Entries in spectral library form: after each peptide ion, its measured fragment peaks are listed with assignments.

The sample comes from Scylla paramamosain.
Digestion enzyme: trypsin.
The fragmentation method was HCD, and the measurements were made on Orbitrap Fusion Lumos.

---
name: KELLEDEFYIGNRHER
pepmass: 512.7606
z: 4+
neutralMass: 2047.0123
mz: [102.055,109.065,110.071,112.087,115.087,120.081,123.081,127.087,129.102,130.086,136.076,139.075,143.118,147.113,158.092,169.086,169.097,171.113,175.119,178.303,183.113,195.113,199.180,201.123,215.139,217.082,227.176,239.089,240.134,243.134,245.077,249.123,249.160,258.145,283.144,297.131,322.188,353.219,371.228,376.184,384.697,416.214,432.725,441.240,454.244,464.740,471.268,498.303,522.770,530.340,596.303,621.334,633.323,643.425,690.359,708.355,728.381,734.371,751.358,798.448,805.384,831.420,864.448,928.475]
intensity: [297,81,340,109,96,999,129,138,451,93,974,80,85,170,164,97,101,80,860,310,93,85,163,105,100,77,141,130,145,97,112,82,153,112,134,180,139,84,136,81,181,112,98,280,88,144,88,84,403,92,123,89,94,75,205,102,93,152,294,97,293,459,78,123]
annotation: ["immonium E",null,"immonium H","immonium R-NH3",null,"immonium F",null,null,null,null,"immonium Y",null,"int. IG-CO",null,"y1-NH3",null,null,"int. IG","y1",null,null,null,"int. LL-CO",null,"int. EL-CO","int. ED-CO","int. LL",null,"b2-H2O","int. EL","int. ED",null,null,"b2",null,null,null,"b3-H2O","b3","y6-NH3++","y6++",null,"y7-NH3++","y7++",null,null,null,null,"y8++",null,"y9++",null,null,null,null,null,"b6",null,"y6-NH3",null,null,null,"y7-NH3",null]
Est. probability: 0.99

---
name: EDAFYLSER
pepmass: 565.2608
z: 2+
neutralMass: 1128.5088
mz: [101.071,102.055,109.065,110.071,112.087,115.087,116.071,120.081,123.081,127.087,129.102,130.086,136.076,139.075,147.113,155.082,158.092,169.086,171.113,175.119,177.102,178.305,181.061,183.113,187.144,189.087,191.118,199.071,202.082,205.097,215.139,217.082,227.066,245.077,249.160,252.098,269.125,271.177,272.161,276.171,277.155,283.144,287.135,293.100,294.181,295.115,298.104,301.151,311.139,316.114,316.165,351.203,356.156,374.167,391.194,391.234,464.287,504.277,574.331,667.341,673.399,810.459,814.410,885.446]
intensity: [61,103,64,479,90,78,76,999,112,55,547,183,558,57,465,53,160,103,48,604,147,194,113,52,569,58,75,158,451,49,377,195,173,230,89,85,79,45,502,52,60,85,83,135,273,287,54,142,65,52,55,640,54,113,187,93,166,322,81,383,56,46,128,82]
annotation: [null,"a1",null,null,"immonium R-NH3",null,null,"immonium F",null,null,null,null,"immonium Y",null,null,null,"y1-NH3",null,null,"y1",null,null,null,null,null,null,null,null,null,null,null,"a2","b2-H2O","b2",null,null,null,null,null,null,null,null,"y2-NH3",null,null,null,"b3-H2O",null,null,"b3",null,null,null,"y3-NH3","y3",null,null,"y4",null,"y5",null,null,"y6","y7"]
Est. probability: 0.99

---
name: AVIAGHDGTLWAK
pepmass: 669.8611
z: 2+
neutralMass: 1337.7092
mz: [110.071,120.081,127.086,129.102,130.065,130.086,136.075,143.118,147.113,157.133,159.091,167.092,171.112,175.119,178.300,178.307,185.128,195.087,200.139,218.150,239.175,253.093,266.124,274.103,284.196,310.114,381.151,393.152,404.229,438.172,450.172,464.237,492.747,494.233,506.234,517.312,521.209,521.318,528.266,539.219,563.256,581.266,624.308,634.293,652.303,664.343,675.382,747.375,765.388,767.347,790.407,803.440,804.394,804.450,810.388,822.409,838.382,909.415,917.482,927.469,935.493,984.486,1055.525,1168.609]
intensity: [615,130,169,592,206,345,186,999,539,100,794,109,757,260,143,124,101,149,123,493,107,210,144,101,268,186,166,121,340,116,173,303,113,128,108,139,244,109,131,171,203,219,158,465,439,107,362,142,170,120,382,104,250,116,126,213,263,120,156,140,140,269,306,126]
annotation: ["immonium H",null,null,"y1-H2O",null,"y1-NH3",null,"a2","y1","int. IA-CO","immonium W","int. GH-CO","b2",null,null,null,"int. IA","int. GH","y2-H2O","y2",null,"int. HD","int. AGH","int. DGT","b3","int. GHD","int. AGHD",null,"y3",null,null,"y8++","y9++",null,null,"y4",null,null,"y10++",null,null,null,null,null,null,"b7","y6",null,null,null,"y7",null,"b9-H2O",null,null,"b9",null,null,"b10-H2O","y8","b10","y9","y10","y11"]
Est. probability: 0.99